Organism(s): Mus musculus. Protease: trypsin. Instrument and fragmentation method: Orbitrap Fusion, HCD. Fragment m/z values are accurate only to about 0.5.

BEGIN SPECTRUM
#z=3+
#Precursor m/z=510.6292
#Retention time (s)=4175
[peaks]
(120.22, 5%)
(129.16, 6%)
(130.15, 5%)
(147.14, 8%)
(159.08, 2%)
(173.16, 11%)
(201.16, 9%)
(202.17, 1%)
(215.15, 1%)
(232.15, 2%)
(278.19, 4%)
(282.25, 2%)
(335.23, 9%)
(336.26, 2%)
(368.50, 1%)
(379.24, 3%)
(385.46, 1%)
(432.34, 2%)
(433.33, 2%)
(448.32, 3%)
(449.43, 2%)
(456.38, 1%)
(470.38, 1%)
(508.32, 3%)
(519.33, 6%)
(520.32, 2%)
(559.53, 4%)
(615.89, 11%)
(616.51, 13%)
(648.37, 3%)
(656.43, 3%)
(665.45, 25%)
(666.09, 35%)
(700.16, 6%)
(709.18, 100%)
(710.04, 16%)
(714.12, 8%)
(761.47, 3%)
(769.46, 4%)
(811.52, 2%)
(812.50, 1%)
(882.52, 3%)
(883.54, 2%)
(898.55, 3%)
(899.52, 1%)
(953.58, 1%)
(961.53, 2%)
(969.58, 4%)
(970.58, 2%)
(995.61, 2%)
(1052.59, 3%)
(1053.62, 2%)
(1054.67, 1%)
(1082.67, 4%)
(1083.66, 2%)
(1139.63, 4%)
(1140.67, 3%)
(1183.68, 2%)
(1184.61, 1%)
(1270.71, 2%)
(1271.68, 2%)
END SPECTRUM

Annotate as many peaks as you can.
y1+ +K = 147.14, y2+ +M = 278.19, y3+ +G = 335.23, y4+ +L = 448.32, y5+ +A = 519.33, y6+ +E = 648.37, y7+ +L = 761.47, y9+ +AE = 961.53, y10++ +R = 559.53, y11++ +L = 615.89, y12++ +V = 665.45, y13++ +S = 709.18, b2+ +LS = 201.16, b7+ = 769.46, b8+ +L = 882.52, b10+ +EA = 1082.67, y1-H2O+ = 129.16, y12-H2O++ = 656.43, a2+ = 173.16, y5+ isotope = 520.32, b8+ isotope = 883.54, b10+ isotope = 1083.66

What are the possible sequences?
LSVLRAELEALGMK
Estimated confidence: very high, 99%
Competing matches: n/a

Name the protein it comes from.
HIRA-interacting protein 3 (Hirip3, Q8BLH7), residues 501 to 514.